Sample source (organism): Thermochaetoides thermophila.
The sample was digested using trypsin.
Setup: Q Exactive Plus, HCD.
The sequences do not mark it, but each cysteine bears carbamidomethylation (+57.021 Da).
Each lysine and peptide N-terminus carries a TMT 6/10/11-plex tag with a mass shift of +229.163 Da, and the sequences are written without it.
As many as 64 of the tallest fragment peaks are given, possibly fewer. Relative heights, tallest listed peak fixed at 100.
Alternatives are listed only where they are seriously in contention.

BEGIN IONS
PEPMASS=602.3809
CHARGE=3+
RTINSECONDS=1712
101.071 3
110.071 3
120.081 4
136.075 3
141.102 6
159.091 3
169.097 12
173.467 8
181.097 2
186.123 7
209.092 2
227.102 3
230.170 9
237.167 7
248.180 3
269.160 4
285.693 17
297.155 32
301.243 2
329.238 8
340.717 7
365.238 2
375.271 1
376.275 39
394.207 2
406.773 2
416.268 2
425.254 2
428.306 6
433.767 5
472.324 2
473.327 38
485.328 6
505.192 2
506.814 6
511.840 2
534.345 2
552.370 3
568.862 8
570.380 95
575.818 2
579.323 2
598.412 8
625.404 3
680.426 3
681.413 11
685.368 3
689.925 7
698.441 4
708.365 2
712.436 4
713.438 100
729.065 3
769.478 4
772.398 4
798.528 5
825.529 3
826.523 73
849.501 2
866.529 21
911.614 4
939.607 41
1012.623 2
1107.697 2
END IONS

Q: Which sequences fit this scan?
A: VVGIDIIPAQPPK
Match confidence: 0.99

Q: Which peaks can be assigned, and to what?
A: 713.438 is b5 | 570.380 is y3 | 826.523 is b6 | 939.607 is b7 | 376.275 is y1 | 473.327 is y2 | 297.155 is internal-PAQ | 866.529 is y6 | 285.693 is y3++ | 169.097 is internal-PA | 681.413 is y4-NH3 | 230.170 is tag ion | 329.238 is b1 | 598.412 is b4 | 237.167 is y2++ | 428.306 is b2 | 141.102 is internal-PA-CO | 485.328 is b3 | 798.528 is a6 | 433.767 is y6++ | 769.478 is y5 | 911.614 is a7 | 698.441 is y4 | 552.370 is y3-H2O | 680.426 is y4-H2O | 101.071 is imm(Q) | 301.243 is a1 | 1107.697 is b9 | 425.254 is y6-NH3++ | 849.501 is y6-NH3 | 394.207 is internal-PAQP